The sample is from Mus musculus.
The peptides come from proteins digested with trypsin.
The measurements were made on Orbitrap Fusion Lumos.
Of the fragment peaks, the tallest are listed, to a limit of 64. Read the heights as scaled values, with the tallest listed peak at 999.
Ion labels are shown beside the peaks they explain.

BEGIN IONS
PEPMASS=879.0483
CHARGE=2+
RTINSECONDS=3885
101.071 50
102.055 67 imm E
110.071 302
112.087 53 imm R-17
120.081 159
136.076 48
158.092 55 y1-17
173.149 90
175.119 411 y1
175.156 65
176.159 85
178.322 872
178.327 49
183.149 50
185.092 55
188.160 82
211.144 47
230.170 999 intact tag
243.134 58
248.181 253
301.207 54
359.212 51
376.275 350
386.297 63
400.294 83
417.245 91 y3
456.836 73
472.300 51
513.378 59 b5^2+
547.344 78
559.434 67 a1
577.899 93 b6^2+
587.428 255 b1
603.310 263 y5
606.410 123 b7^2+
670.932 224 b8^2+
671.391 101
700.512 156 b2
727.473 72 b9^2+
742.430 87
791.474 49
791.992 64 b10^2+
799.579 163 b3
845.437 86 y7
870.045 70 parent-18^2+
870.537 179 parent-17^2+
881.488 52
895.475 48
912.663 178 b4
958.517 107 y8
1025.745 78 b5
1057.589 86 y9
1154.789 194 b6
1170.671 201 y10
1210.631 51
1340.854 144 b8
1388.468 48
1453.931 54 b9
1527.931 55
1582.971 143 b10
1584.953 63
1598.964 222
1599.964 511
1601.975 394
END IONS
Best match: [+229.1629]-K[+229.1629]LVILEGELER
Confidence: very strong
Calculated monoisotopic mass: 1756.0864 Da
Precursor mass error: -2.5 ppm
Bond coverage: 10 of 10
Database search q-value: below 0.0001
Stretches of unproven order: none